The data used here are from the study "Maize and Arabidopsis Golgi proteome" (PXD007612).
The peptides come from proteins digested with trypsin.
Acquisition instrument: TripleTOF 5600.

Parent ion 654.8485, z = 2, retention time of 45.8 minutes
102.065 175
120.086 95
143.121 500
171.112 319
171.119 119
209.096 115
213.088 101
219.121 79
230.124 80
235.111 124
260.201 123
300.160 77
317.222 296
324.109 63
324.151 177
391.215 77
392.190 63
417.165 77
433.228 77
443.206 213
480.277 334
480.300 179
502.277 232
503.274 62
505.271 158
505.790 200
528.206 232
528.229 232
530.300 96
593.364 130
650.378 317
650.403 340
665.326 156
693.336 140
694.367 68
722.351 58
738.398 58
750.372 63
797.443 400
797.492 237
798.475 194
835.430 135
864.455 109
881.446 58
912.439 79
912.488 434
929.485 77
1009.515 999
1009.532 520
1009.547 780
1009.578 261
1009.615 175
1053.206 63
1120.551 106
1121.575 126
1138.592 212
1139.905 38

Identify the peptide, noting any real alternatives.
#1 GIEPDFGLYGLK, 99%

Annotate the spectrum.
y9 1009.532; a2 143.121; y8 912.488; y7 797.443; y4 480.277; b2 171.112; y6 650.378; y3 317.222; y10 1138.592; y9(2+) 505.271; y5 593.364; y10-NH3 1121.575; y2 260.201; y10-H2O 1120.551; b3 300.160